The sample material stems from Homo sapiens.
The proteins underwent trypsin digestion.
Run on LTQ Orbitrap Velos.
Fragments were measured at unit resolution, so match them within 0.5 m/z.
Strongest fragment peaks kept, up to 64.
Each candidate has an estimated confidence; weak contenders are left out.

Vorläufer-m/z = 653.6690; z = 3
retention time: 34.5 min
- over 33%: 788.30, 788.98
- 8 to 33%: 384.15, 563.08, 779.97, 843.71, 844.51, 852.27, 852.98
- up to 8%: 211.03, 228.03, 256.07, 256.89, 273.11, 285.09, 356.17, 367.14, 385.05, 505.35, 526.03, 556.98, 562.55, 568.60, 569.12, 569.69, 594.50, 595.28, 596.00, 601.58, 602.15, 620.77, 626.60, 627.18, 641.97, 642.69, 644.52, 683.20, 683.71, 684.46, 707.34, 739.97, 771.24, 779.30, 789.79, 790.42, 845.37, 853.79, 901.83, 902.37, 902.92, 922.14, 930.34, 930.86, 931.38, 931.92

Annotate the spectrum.
- b3, 256.07
- b4, 384.15
- b4 isotope, 385.05
- y15-NH3+++ or y15-H2O+++, 563.08
- y13++, 739.97
- y14++, 788.30
- y15-H2O++, 843.71
- y15++, 852.27

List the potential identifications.
#1 VGVQPILNEHTFCVGMSK	99%

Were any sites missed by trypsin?
None.

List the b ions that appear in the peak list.
b3 and b4.

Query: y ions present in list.
y13, y14 and y15.

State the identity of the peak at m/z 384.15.
m/z 384.15 is labelled b4, which refers to the first 4 residues (VGVQ), charge 1+.